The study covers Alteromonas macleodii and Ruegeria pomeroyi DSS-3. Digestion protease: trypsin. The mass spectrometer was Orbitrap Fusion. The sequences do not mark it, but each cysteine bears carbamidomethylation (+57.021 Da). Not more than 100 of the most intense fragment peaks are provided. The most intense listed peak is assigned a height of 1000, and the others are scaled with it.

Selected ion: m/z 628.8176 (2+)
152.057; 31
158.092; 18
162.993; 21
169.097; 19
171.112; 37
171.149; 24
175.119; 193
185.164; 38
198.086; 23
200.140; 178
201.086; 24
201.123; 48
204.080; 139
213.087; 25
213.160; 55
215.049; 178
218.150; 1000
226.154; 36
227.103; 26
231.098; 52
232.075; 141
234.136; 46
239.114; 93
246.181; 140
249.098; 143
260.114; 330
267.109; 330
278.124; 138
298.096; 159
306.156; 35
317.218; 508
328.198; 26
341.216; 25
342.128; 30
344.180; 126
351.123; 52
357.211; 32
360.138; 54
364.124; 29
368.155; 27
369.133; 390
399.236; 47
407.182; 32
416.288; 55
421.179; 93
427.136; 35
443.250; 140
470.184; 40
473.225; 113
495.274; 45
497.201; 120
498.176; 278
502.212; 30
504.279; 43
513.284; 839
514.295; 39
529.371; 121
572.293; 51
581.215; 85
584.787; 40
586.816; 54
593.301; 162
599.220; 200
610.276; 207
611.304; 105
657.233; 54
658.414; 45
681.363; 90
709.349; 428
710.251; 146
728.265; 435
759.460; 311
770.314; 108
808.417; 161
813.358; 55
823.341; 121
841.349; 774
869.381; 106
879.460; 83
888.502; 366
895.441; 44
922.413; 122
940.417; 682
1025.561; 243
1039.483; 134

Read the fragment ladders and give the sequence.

Precursor (2+) at m/z 628.8176: neutral mass 1255.621 Da.

The y series goes from the C-terminus, and its starting value is water plus a proton (19.018):
y2 218.150: +199.132 = a mass that would fit A + K
y3 317.218: +99.068 = V
y4 416.288: +99.070 = V
y5 529.371: +113.083 = L/I
y6 658.414: +129.043 = E
y7 759.460: +101.046 = T
y8 888.502: +129.042 = E
y9 1025.561: +137.059 = H
Interval from the last y ion to the full peptide (MH+): 231.07 = a mass that would fit A + C(+57.02)

b ions, from the N-terminus, starting at a proton (1.007):
b2 232.075: +231.068 = a mass that would fit A + C(+57.02)
b3 369.133: +137.058 = H
b4 498.176: +129.043 = E
b5 599.220: +101.044 = T
b6 728.265: +129.045 = E
b7 841.349: +113.084 = L/I
b8 940.417: +99.068 = V
b9 1039.483: +99.066 = V
Mass difference, last b ion to MH+ minus H2O: 199.13 = a mass that would fit A + K

These steps get as far as <gap 231.068>HETELVV<gap 199.132>, leaving the gaps open. Mass does not tell L from I, so L stands for either.

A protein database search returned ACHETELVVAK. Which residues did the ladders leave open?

The gap of 231.068 is AC(+57.02), calculated 231.068.
The gap of 199.132 is AK, calculated 199.132.
The whole peptide comes to 1255.623 Da, against 1255.621 measured.

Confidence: 0.99
Assignments: 218.150: y2, 317.218: y3, 416.288: y4, 529.371: y5, 658.414: y6, 759.460: y7, 888.502: y8, 1025.561: y9, 513.284: y9^2, 593.301: y10^2, 232.075: b2, 369.133: b3, 498.176: b4, 599.220: b5, 728.265: b6, 841.349: b7, 421.179: b7^2, 940.417: b8, 1039.483: b9, 200.140: y2-H2O, 201.123: y2-NH3, 504.279: y9-H2O^2, 584.787: y10-NH3^2, 351.123: b3-H2O, 581.215: b5-H2O, 710.251: b6-H2O, 823.341: b7-H2O, 922.413: b8-H2O, 204.080: a2, 470.184: a4, 813.358: a7, 171.112: internal-VA, 185.164: internal-LV-CO, 213.087: internal-ET-H2O, 213.160: internal-LV, 231.098: internal-ET, 239.114: internal-HE-CO, 249.098: internal-HE-H2O, 267.109: internal-HE, 298.096: internal-CH, 342.128: internal-ETE-H2O, 344.180: internal-TEL, 360.138: internal-ETE, 368.155: internal-HET, 427.136: internal-CHE, 443.250: internal-TELV, 473.225: internal-ETEL, 497.201: internal-HETE